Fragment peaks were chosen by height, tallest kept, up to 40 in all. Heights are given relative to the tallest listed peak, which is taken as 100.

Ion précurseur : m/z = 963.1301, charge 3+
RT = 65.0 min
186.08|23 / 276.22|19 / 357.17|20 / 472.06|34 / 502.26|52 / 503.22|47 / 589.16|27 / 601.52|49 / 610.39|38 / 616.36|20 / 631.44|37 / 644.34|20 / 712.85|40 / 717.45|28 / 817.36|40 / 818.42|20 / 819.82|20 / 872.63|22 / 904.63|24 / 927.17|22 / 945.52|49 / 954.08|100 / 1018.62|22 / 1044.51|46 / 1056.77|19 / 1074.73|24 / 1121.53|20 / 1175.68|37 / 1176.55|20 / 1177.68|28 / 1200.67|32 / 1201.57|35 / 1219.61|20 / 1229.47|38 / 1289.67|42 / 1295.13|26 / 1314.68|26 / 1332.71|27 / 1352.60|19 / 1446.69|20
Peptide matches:
- VRQEDENFNSLLQNGVNLNNSPEEK (strong, 90%)
PTMs: none | Matched intensity: 37% | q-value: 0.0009 | Observed mass: 2886.368 Da
Ions assigned:
| m/z | ion |
|---|---|
| 276.22 | y2 |
| 502.26 | y4 |
| 589.16 | y5 |
| 610.39 | b10++ |
| 712.85 | y13-H2O++ |
| 817.36 | y7 |
| 818.42 | y7 isotope |
| 1018.62 | b8 |
| 1044.51 | y9 |
| 1121.53 | y20-H2O++ |
| 1200.67 | y11 |
| 1201.57 | b10-H2O |
| 1219.61 | b10 |
| 1314.68 | y12 |
| 1332.71 | b11 |

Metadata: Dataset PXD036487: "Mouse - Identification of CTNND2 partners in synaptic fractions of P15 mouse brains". Biological source: Mus musculus. Proteins were subjected to digestion with trypsin. Instrument: Orbitrap Fusion, HCD. Fragment masses are of low resolution, good to about 0.5 m/z.